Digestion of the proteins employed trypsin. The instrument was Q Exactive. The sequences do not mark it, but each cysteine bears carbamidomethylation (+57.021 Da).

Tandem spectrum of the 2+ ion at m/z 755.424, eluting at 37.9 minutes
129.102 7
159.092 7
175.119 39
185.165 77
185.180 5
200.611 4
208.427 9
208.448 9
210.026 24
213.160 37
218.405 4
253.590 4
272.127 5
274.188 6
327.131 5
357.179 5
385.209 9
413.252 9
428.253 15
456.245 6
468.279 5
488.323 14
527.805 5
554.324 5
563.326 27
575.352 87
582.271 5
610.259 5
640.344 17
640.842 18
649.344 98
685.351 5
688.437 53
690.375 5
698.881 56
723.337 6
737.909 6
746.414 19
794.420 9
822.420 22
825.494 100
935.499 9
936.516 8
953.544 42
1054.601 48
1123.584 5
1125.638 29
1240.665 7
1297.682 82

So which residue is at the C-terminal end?
R, that is, arginine.

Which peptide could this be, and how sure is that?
{"LVGDATQHISTLVR": "99%"}

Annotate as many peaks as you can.
175.119 is y(1) | 185.165 is a(2) | 213.160 is b(2) | 274.188 is y(2) | 385.209 is b(4) | 413.252 is y(7)²⁺ | 428.253 is a(5) | 456.245 is b(5) | 468.279 is y(8)-H2O²⁺ | 488.323 is y(4) | 527.805 is y(9)²⁺ | 554.324 is y(10)-H2O²⁺ | 563.326 is y(10)²⁺ | 575.352 is y(5) | 640.344 is y(12)-H2O²⁺ | 640.842 is y(12)-NH3²⁺ | 649.344 is y(12)²⁺ | 685.351 is b(7) | 688.437 is y(6) | 690.375 is y(13)-NH3²⁺ | 698.881 is y(13)²⁺ | 746.414 is p-H2O²⁺ | 794.420 is a(8) | 822.420 is b(8) | 825.494 is y(7) | 935.499 is b(9) | 936.516 is y(8)-NH3 | 953.544 is y(8) | 1054.601 is y(9) | 1123.584 is b(11) | 1125.638 is y(10) | 1240.665 is y(11) | 1297.682 is y(12)

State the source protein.
Transmembrane protein (RAM_45270, A0A9R0P730), residues 37 to 50.